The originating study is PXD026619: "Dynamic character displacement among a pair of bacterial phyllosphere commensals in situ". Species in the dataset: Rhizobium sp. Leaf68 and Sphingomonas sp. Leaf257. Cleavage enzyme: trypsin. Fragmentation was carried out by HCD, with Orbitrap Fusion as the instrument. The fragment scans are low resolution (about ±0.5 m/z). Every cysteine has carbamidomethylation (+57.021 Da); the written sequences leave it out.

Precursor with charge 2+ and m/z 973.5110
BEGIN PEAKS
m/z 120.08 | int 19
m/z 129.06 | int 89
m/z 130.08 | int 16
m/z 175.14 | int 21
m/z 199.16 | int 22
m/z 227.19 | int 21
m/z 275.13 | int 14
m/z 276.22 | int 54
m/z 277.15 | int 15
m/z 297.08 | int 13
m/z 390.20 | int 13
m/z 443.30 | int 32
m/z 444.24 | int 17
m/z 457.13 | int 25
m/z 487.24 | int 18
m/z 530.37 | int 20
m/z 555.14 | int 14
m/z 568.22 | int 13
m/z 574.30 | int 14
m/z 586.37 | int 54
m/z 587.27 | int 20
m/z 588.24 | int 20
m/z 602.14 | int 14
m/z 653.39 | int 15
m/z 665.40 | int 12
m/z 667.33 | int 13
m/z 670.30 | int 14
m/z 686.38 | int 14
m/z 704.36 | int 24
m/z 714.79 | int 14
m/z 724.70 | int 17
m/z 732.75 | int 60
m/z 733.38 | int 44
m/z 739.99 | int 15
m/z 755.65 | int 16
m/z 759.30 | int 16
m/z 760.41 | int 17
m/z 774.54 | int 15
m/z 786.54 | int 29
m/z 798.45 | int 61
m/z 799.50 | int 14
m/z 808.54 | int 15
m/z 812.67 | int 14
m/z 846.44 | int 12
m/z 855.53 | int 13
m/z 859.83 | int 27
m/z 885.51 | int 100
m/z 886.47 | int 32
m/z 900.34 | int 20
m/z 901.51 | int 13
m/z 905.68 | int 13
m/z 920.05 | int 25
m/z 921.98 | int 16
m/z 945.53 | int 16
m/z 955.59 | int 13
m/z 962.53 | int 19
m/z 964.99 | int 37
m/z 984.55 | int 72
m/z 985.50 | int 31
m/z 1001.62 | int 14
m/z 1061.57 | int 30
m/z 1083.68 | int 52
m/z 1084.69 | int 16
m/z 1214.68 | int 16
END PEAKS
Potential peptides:
- FKNDNLMVVSPDVGGVVR (firm, 99%)
PTMs: none
Elemental formula: C85H140N24O26S
Precursor mass error: -0.9 ppm
Matched intensity: 47%
Protein: Ribose-phosphate pyrophosphokinase (prs, A0A147IWS1)
Neutral mass: 1945.007 Da
Order not shown by the fragments: F1-K2, D4-L6, P11-D12, V13-V17
Fragment matches:
BEGIN PEAKS
m/z 120.08 | int 19 | label unassigned
m/z 129.06 | int 89 | label unassigned
m/z 130.08 | int 16 | label unassigned
m/z 175.14 | int 21 | label y1
m/z 199.16 | int 22 | label unassigned
m/z 227.19 | int 21 | label unassigned
m/z 275.13 | int 14 | label unassigned
m/z 276.22 | int 54 | label b2
m/z 277.15 | int 15 | label unassigned
m/z 297.08 | int 13 | label unassigned
m/z 390.20 | int 13 | label b3
m/z 443.30 | int 32 | label y9^2+
m/z 444.24 | int 17 | label unassigned
m/z 457.13 | int 25 | label unassigned
m/z 487.24 | int 18 | label b4-H2O or y5
m/z 530.37 | int 20 | label unassigned
m/z 555.14 | int 14 | label unassigned
m/z 568.22 | int 13 | label unassigned
m/z 574.30 | int 14 | label unassigned
m/z 586.37 | int 54 | label y6
m/z 587.27 | int 20 | label y6 M+1
m/z 588.24 | int 20 | label unassigned
m/z 602.14 | int 14 | label unassigned
m/z 653.39 | int 15 | label unassigned
m/z 665.40 | int 12 | label unassigned
m/z 667.33 | int 13 | label unassigned
m/z 670.30 | int 14 | label unassigned
m/z 686.38 | int 14 | label unassigned
m/z 704.36 | int 24 | label a6
m/z 714.79 | int 14 | label unassigned
m/z 724.70 | int 17 | label unassigned
m/z 732.75 | int 60 | label unassigned
m/z 733.38 | int 44 | label unassigned
m/z 739.99 | int 15 | label unassigned
m/z 755.65 | int 16 | label unassigned
m/z 759.30 | int 16 | label unassigned
m/z 760.41 | int 17 | label unassigned
m/z 774.54 | int 15 | label unassigned
m/z 786.54 | int 29 | label unassigned
m/z 798.45 | int 61 | label y8
m/z 799.50 | int 14 | label y8 M+1
m/z 808.54 | int 15 | label unassigned
m/z 812.67 | int 14 | label unassigned
m/z 846.44 | int 12 | label b7-NH3
m/z 855.53 | int 13 | label unassigned
m/z 859.83 | int 27 | label unassigned
m/z 885.51 | int 100 | label y9
m/z 886.47 | int 32 | label y9 M+1
m/z 900.34 | int 20 | label unassigned
m/z 901.51 | int 13 | label unassigned
m/z 905.68 | int 13 | label unassigned
m/z 920.05 | int 25 | label unassigned
m/z 921.98 | int 16 | label unassigned
m/z 945.53 | int 16 | label b8-NH3
m/z 955.59 | int 13 | label unassigned
m/z 962.53 | int 19 | label b8
m/z 964.99 | int 37 | label precursor-H2O^2+
m/z 984.55 | int 72 | label y10
m/z 985.50 | int 31 | label y10 M+1
m/z 1001.62 | int 14 | label unassigned
m/z 1061.57 | int 30 | label b9
m/z 1083.68 | int 52 | label y11
m/z 1084.69 | int 16 | label y11 M+1
m/z 1214.68 | int 16 | label y12
END PEAKS